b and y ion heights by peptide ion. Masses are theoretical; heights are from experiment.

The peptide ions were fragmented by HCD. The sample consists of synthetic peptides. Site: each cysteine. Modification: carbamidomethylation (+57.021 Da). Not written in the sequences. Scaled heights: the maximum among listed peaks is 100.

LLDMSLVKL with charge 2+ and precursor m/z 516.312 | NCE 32
132.102	8	y_1
227.175	28	b_2
260.197	48	y_2
342.202	24	b_3
359.265	15	y_3
472.349	4	y_4
559.381	16	y_5
560.275	8	b_5
690.422	19	y_6
805.449	100	y_7
900.522	2	b_8
918.533	37	y_8

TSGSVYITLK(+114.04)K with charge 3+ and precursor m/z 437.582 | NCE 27
147.113	4	y_1
189.087	13	b_2
246.108	1	b_3
251.671	1	y_3^2
302.195	6	y_4^2
333.140	5	b_4
358.737	2	y_5^2
389.251	39	y_2
432.209	17	b_5
440.269	2	y_6^2
502.335	36	y_3
533.319	1	y_8^2
595.272	16	b_6
603.382	100	y_4
708.356	3	b_7
716.466	27	y_5
879.530	14	y_6

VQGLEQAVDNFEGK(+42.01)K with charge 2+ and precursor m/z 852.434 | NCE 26
147.113	18	y_1
228.134	79	b_2
285.156	73	b_3
317.218	8	y_2
374.240	42	y_3
398.240	28	b_4
503.282	23	y_4
527.282	25	b_5
589.296	5	y_10^2
650.351	18	y_5
653.817	4	y_11^2
655.341	14	b_6
710.359	3	y_12^2
726.378	27	b_7
738.870	11	y_13^2
764.394	37	y_6
802.899	23	y_14^2
825.446	14	b_8
879.421	100	y_7
940.473	6	b_9
978.489	85	y_8
1049.526	91	y_9
1054.516	3	b_10
1177.585	53	y_10
1201.585	3	b_11
1306.627	73	y_11
1330.627	5	b_12
1419.711	11	y_12
1476.733	81	y_13
1557.754	3	b_14

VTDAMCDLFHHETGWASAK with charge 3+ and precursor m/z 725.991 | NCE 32
147.113	21	y_1
201.123	57	b_2
218.150	17	y_2
305.182	32	y_3
316.150	33	b_3
376.219	19	y_4
387.187	20	b_4
493.738	9	y_9^2
562.268	14	y_10^2
562.298	9	y_5
619.320	40	y_6
635.802	10	y_11^2
692.344	19	y_12^2
720.367	71	y_7
749.857	16	y_13^2
829.873	76	y_14^2
849.410	45	y_8
895.393	48	y_15^2
906.370	4	b_8
930.911	51	y_16^2
979.912	12	b_17^2
986.469	46	y_9
988.425	100	y_17^2
1038.949	43	y_18^2
1123.528	27	y_10
1270.596	10	y_11